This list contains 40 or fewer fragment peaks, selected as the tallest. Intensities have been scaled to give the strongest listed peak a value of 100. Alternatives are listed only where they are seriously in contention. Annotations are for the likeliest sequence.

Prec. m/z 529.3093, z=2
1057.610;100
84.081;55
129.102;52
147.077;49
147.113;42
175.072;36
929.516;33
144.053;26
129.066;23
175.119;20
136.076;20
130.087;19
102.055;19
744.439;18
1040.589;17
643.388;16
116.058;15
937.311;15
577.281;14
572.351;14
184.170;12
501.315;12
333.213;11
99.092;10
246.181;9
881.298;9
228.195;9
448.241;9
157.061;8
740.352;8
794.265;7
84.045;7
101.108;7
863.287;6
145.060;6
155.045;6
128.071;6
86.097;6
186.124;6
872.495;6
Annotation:
y1 +R 175.119
y5 501.315
y6 +A 572.351
y7 +A 643.388
y8 +T 744.439
y9 +Q 872.495
y10 +G 929.516
b2 +KG 186.124
a1 101.108
prec 1057.610
immonium Q-NH3 84.045
immonium K-NH3 84.081
Candidate: KGQTAAGVAVR
Assignment confidence: 99%
Modifications: none
Elemental formula: C44H80N16O14
Monoisotopic mass: 1056.6040 Da
Share of listed intensity explained: 38%
Bonds covered: 7 of 10
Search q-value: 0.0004
Protein match: Eukaryotic translation initiation factor 5B (FUN12, P39730)
Protein positions: 932-942
Protein's organism: Saccharomyces cerevisiae

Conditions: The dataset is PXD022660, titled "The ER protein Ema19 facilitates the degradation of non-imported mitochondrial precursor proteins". Organisms in this study: Chlamydomonas reinhardtii and Saccharomyces cerevisiae. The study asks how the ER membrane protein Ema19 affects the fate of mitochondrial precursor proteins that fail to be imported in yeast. Proteins were subjected to digestion with trypsin. Instrument: Q Exactive HF. Note that fragments of known charge are reported as if singly charged.